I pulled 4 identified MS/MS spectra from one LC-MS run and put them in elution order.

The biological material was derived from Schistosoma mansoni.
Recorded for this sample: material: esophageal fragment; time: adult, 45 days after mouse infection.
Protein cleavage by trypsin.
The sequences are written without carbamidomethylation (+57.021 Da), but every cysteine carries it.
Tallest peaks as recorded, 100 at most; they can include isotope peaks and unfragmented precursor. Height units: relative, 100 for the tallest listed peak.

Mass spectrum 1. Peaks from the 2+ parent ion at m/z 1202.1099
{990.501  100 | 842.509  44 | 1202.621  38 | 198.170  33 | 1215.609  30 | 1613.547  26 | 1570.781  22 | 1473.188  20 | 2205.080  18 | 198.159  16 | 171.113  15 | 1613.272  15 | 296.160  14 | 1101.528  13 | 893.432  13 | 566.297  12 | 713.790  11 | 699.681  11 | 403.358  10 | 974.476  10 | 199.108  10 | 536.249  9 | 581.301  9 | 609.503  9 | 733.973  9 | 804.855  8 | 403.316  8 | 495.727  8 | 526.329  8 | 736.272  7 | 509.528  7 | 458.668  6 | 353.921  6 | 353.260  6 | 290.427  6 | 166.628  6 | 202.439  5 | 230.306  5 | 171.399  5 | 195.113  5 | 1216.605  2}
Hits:
1. TPPPPQSQPQNIQPNNVQYQK, 90%
Modified residues: none; Precursor mass error: +3.1 ppm; Share of listed intensity explained: 37%
Fragment ions:
990.501	y(8)
1570.781	y(13)
2205.080	y(19)
171.113	a(2)
296.160	b(3)
1101.528	y(9)-NH3
893.432	y(7)
566.297	y(4)
199.108	b(2)
581.301	int. PQNIQ

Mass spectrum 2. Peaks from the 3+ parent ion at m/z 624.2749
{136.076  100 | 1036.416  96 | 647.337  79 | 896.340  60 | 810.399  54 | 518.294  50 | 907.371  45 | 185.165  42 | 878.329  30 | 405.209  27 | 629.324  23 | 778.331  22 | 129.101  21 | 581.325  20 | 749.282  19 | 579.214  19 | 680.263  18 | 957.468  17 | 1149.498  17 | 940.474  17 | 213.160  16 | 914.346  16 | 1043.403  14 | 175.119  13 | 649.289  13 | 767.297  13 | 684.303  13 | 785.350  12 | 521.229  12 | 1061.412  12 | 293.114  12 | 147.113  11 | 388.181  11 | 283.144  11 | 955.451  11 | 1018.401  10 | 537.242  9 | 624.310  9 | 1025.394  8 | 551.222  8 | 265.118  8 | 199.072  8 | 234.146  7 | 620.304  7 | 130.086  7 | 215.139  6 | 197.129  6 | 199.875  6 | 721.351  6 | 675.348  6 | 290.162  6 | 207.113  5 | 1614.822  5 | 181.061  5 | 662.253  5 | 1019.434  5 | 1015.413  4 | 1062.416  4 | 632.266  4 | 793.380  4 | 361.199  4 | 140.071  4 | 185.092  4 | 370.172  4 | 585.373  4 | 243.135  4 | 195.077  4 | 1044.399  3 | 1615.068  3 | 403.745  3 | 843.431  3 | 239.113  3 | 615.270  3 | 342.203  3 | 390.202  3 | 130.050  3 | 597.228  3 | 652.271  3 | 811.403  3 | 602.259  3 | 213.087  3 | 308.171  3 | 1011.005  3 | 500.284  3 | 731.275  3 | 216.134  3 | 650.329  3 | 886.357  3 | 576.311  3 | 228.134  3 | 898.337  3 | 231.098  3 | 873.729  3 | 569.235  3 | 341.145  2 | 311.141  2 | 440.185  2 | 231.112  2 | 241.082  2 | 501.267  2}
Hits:
1. EDNTHTSEFYELNGSK, 99%
Modified residues: none; Precursor mass error: +0.6 ppm; Share of listed intensity explained: 51%; From protein: Serpin, putative (A0A3Q0KGR1); Taxon: Schistosoma mansoni
Fragment ions:
136.076	Imm-Y
647.337	y(6)
896.340	b(8)-H2O
810.399	y(7)
518.294	y(5)
405.209	y(4)
629.324	y(6)-H2O
129.101	y(1)-H2O
579.214	b(5)-H2O
680.263	b(6)-H2O
957.468	y(8)
914.346	b(8)
1043.403	b(9)-H2O
767.297	b(7)-H2O
1061.412	b(9)
293.114	int. YE
147.113	y(1)
388.181	y(4)-NH3
283.144	int. FY-CO
265.118	int. YE-CO
234.146	y(2)
130.086	y(1)-NH3
215.139	int. EL-CO
1062.416	b(9) M+1
793.380	y(7)-NH3
243.135	int. EL
1044.399	b(9)-H2O M+1
239.113	int. TH
597.228	b(5)
811.403	y(7) M+1
500.284	y(5)-H2O
216.134	y(2)-H2O
886.357	a(8)
228.134	int. LN
569.235	a(5)
311.141	int. FY
440.185	int. EFY
501.267	y(5)-NH3

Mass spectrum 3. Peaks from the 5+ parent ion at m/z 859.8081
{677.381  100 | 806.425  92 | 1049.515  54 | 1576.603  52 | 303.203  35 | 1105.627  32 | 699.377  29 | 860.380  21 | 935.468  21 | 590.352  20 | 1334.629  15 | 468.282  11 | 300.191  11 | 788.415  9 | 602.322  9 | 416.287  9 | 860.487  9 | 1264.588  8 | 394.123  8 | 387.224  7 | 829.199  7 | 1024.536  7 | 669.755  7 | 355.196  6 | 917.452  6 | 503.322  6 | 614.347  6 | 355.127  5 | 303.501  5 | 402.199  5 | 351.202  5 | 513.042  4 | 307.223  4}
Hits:
1. IVSSVQMSPNNSHNNHQAYGTHVNLEATSQNEESSSIGVK, 90%
Modified residues: none; Precursor mass error: +2.2 ppm; Share of listed intensity explained: 65%; From protein: Putative pdz and lim domain protein (G4VPH8); Taxon: Schistosoma mansoni
Fragment ions:
677.381	y(7)
806.425	y(8)
1049.515	y(10)
303.203	y(3)
935.468	y(9)
590.352	y(6)
1334.629	y(25)-H2O^2
468.282	b(5)-H2O
300.191	b(3)
788.415	y(8)-H2O
416.287	y(4)
387.224	b(4)
917.452	y(9)-H2O
503.322	y(5)
614.347	b(6)
402.199	int. SSVQ

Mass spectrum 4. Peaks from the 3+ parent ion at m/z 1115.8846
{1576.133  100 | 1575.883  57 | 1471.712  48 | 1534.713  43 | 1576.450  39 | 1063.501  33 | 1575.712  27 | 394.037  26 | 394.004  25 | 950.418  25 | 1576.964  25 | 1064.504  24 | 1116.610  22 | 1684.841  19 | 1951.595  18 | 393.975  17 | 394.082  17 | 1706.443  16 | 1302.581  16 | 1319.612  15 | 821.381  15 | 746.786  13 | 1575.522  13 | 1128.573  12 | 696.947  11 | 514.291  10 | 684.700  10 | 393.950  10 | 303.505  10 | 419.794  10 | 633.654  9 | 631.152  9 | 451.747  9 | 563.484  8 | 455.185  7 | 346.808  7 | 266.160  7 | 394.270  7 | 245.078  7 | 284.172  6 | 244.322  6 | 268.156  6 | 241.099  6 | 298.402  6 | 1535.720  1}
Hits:
1. IADTLKLEDEVEDVLQSQQQLESTADYHK, 90%
Modified residues: none; Precursor mass error: +1.8 ppm; Share of listed intensity explained: 31%
Fragment ions:
1471.712	b(13)
1534.713	y(13)
1063.501	y(9)
950.418	y(8)
1064.504	y(9) M+1
1302.581	y(11)-NH3
1319.612	y(11)
821.381	y(7)
1128.573	b(10)
514.291	b(5)
266.160	y(2)-H2O
284.172	y(2)
1535.720	y(13) M+1